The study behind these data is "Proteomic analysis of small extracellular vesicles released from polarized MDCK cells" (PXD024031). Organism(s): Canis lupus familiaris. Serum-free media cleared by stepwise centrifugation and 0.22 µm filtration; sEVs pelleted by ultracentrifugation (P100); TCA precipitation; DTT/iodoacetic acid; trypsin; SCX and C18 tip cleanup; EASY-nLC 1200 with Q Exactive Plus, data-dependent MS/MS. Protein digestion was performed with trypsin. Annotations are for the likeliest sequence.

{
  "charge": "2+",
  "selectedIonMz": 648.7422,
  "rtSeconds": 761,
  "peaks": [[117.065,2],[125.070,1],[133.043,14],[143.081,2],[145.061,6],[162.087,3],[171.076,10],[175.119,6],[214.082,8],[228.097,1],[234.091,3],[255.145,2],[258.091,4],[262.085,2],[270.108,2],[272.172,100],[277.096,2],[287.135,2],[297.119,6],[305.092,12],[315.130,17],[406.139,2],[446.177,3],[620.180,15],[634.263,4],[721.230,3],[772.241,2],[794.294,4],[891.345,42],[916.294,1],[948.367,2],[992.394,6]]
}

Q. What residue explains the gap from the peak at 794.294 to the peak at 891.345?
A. A gap of 97.051 fits proline (P), residue mass 97.053.

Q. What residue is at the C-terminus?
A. Arginine [R].

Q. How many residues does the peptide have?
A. 11 amino acid residues.

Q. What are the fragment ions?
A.
y1: 175.12
y2: 272.17
y5: 634.26
y6: 794.29
y7: 891.35
y7 2+: 446.18
y8: 992.39
b2: 145.06
b3: 305.09
b4: 406.14
y2-NH3: 255.15
a2: 117.07
a3: 277.10
internal C[Carbamidomethyl]T-CO: 234.09
internal PC[Carbamidomethyl]: 258.09
internal C[Carbamidomethyl]T: 262.09
internal PC[Carbamidomethyl]SC[Carbamidomethyl]D: 620.18
imm(C(cam)): 133.04

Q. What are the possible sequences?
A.
1. SGC[Carbamidomethyl]TPC[Carbamidomethyl]SC[Carbamidomethyl]DPR	very strong, 99%

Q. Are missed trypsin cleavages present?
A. Missed sites: 0.

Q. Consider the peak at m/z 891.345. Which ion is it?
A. You are looking at y7 at m/z 891.345, which corresponds to the last 7 residues (PCSCDPR), charge 1+.

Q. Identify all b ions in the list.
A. b2, b3 and b4.

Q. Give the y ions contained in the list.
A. y1, y2, y5, y6, y7 and y8.